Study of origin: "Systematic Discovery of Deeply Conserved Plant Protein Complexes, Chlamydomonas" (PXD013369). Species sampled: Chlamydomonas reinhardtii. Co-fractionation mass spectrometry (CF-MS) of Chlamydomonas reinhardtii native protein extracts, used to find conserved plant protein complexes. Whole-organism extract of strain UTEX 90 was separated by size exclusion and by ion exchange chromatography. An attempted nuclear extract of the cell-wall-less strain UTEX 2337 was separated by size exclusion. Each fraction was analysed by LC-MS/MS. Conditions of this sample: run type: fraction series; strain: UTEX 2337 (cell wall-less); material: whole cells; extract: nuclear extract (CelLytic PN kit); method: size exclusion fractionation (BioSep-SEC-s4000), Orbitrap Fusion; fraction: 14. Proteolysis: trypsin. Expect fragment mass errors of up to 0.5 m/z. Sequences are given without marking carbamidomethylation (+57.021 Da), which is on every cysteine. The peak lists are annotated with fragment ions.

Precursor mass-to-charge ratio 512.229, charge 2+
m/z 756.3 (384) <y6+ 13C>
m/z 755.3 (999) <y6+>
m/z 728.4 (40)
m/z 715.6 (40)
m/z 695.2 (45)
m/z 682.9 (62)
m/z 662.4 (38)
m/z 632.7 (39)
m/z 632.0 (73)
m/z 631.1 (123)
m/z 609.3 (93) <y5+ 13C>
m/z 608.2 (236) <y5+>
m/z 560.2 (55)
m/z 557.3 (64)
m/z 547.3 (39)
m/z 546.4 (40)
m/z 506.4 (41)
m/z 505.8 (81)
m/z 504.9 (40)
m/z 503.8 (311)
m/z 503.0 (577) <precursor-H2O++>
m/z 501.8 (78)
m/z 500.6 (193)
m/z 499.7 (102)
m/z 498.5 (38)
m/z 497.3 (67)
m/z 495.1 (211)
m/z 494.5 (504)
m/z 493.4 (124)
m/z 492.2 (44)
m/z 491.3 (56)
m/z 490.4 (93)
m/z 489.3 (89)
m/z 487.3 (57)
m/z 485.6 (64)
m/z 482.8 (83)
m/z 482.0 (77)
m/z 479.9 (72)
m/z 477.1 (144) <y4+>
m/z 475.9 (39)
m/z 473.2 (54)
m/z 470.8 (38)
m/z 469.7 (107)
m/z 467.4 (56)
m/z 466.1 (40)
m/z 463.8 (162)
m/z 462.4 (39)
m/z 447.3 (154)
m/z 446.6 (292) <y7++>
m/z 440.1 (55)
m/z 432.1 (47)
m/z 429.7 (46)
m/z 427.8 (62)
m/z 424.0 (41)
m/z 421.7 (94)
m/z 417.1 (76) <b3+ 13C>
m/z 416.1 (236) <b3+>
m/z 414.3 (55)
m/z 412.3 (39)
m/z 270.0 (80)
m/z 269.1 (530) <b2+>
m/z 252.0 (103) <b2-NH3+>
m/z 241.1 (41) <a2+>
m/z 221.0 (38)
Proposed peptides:
  MHFMSNTR - very likely
Mods: none; Chemical formula: C42H66N14O12S2; Calculated mass: 1022.4426 Da; Bond coverage: 4 of 7; Protein match: Uncharacterized protein (CHLRE_03g182600v5, A8JH69); Observed mass: 1022.443 Da; Residues whose order the peaks leave open: S5-R8